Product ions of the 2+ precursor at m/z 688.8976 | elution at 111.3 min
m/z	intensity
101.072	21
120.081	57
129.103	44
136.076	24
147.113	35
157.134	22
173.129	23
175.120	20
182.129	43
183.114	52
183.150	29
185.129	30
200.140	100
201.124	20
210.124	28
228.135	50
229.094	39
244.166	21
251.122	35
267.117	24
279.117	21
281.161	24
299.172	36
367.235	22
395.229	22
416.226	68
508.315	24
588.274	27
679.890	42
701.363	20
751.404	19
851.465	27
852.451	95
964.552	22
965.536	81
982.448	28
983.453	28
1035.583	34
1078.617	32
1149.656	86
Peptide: QVALLTNETFLK
Match confidence: 0.99
Could also be: nothing close
Modified residues: none; Calculated mass: 1375.7711 Da; Share of listed intensity explained: 59%; Bond coverage: 7 of 11; Species: Mus musculus; Observed mass: 1375.781 Da
Annotation:
| m/z | ion |
|---|---|
| 101.072 | a1 |
| 120.081 | imm. F |
| 129.103 | y1-H2O |
| 147.113 | y1 |
| 157.134 | AL-CO internal |
| 185.129 | AL internal |
| 200.140 | a2 |
| 210.124 | b2-H2O |
| 228.135 | b2 |
| 281.161 | b3-H2O |
| 299.172 | b3 |
| 395.229 | b4-NH3 |
| 508.315 | y4 |
| 679.890 | prec-H2O^2 |
| 751.404 | y6 |
| 851.465 | b8-H2O |
| 852.451 | y7 |
| 965.536 | y8 |
| 1078.617 | y9 |
| 1149.656 | y10 |

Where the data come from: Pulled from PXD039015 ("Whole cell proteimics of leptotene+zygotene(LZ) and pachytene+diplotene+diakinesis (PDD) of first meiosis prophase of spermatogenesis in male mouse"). Organism: Mus musculus. Proteins were digested with trypsin. Fragment spectra were generated by HCD and measured on Q Exactive Plus.